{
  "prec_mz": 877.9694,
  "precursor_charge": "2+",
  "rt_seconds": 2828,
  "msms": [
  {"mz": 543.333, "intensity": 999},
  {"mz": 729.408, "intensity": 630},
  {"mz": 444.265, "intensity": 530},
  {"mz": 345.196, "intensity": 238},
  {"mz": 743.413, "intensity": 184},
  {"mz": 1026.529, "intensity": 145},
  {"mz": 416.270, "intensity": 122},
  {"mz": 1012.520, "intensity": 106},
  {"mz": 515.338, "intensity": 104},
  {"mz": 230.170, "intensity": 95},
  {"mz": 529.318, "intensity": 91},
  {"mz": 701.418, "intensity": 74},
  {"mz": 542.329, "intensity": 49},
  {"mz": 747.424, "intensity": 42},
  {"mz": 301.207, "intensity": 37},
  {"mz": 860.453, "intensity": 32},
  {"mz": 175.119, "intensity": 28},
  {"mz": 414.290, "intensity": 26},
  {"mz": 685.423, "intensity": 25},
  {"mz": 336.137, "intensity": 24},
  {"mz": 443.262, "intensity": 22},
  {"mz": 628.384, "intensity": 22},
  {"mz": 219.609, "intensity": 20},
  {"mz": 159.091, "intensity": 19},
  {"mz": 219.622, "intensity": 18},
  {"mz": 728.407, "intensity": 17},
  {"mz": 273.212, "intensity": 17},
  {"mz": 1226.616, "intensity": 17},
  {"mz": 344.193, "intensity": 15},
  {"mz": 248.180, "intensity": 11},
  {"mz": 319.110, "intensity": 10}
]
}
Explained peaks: y1 +R 175.119, y6 729.408, y9 +PAD 1012.520, y11 +VD 1226.616, b1 +(tmt)-A 301.207, b2 +L 414.290, b3 +D 529.318, b4 +V 628.384, b5 +D 743.413, b8 +PAD 1026.529, a1 273.212, imm. W 159.091, tag ion 230.170
Top candidate: (tmt)-ALDVDPADPSLWAR, 0.99
Modifications: a TMT 6/10/11-plex tag on the N-terminus | Calculated monoisotopic mass: 1753.9202 Da | Share of listed intensity explained: 38% | Cleavages seen: 7 of 13 | Residues whose order the peaks leave open: P6-D8, P9-A13

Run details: The sample under study is from Oceanidesulfovibrio marinus. The sample: run type: fraction series; strain: CS1; material: cells. Digestion of the proteins employed trypsin. MS/MS on Q Exactive Plus, fragmentation by HCD.